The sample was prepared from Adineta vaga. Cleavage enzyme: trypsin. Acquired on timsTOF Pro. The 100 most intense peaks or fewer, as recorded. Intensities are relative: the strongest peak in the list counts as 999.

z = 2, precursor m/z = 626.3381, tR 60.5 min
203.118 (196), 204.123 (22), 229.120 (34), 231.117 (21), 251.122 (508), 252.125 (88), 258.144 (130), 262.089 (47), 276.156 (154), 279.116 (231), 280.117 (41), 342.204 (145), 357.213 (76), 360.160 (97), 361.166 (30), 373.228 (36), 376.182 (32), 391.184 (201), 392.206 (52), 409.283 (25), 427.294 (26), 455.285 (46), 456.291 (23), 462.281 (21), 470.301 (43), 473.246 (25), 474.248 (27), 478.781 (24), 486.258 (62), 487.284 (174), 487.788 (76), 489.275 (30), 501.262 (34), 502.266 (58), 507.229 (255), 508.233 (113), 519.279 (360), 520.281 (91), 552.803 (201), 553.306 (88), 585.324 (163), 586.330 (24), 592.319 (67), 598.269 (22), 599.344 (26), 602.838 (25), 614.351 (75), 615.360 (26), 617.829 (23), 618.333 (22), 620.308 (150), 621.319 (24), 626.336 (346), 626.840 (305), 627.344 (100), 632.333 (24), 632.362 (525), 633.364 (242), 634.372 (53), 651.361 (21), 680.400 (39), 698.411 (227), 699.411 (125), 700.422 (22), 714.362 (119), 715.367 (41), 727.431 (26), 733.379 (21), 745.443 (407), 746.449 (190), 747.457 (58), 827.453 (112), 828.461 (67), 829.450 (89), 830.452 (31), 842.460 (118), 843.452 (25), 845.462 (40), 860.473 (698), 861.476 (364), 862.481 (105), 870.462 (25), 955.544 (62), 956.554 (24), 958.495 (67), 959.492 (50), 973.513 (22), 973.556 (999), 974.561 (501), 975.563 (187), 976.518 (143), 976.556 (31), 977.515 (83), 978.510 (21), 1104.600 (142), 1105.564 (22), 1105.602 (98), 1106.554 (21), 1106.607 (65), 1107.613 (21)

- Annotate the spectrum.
  m/z 229.120: int LD
m/z 251.122: a2
m/z 252.125: a2 iso1
m/z 258.144: y2-H2O
m/z 276.156: y2
m/z 279.116: b2
m/z 280.117: b2 iso1
m/z 342.204: int LDI
m/z 357.213: int LKD
m/z 360.160: int MLD
m/z 361.166: int MLD iso1
m/z 373.228: y6²⁺
m/z 391.184: y3
m/z 392.206: b3
m/z 455.285: int LDIL
m/z 456.291: int LDIL iso1
m/z 470.301: int DILK
m/z 473.246: int MLDI
m/z 486.258: int LKDE
m/z 487.284: y8²⁺
m/z 487.788: y8²⁺ iso1
m/z 507.229: b4
m/z 508.233: b4 iso1
m/z 519.279: y4
m/z 520.281: y4 iso1
m/z 552.803: y9²⁺
m/z 553.306: y9²⁺ iso1
m/z 592.319: a5
m/z 614.351: y5-H2O
m/z 615.360: y5-H2O iso1
m/z 617.829: p-NH3²⁺
m/z 618.333: p-NH3²⁺ iso1
m/z 620.308: b5
m/z 626.336: p²⁺
m/z 626.840: p²⁺ iso1
m/z 627.344: p²⁺ iso2
m/z 632.362: y5
m/z 633.364: y5 iso1
m/z 634.372: y5 iso2
m/z 727.431: y6-H2O
m/z 745.443: y6
m/z 746.449: y6 iso1
m/z 747.457: y6 iso2
m/z 842.460: y7-H2O
m/z 843.452: y7-NH3
m/z 860.473: y7
m/z 861.476: y7 iso1
m/z 862.481: y7 iso2
m/z 955.544: y8-H2O
m/z 956.554: y8-H2O iso1
m/z 973.556: y8
m/z 974.561: y8 iso1
m/z 975.563: y8 iso2
m/z 976.518: b8
m/z 977.515: b8 iso1
m/z 978.510: b8 iso2
m/z 1104.600: y9
m/z 1105.564: b9
m/z 1105.602: y9 iso1
m/z 1106.607: y9 iso2
m/z 1107.613: y9 iso3

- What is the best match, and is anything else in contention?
  FMLDILKDEK (99%)

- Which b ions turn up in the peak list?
  b2, b3, b4, b5, b8 and b9.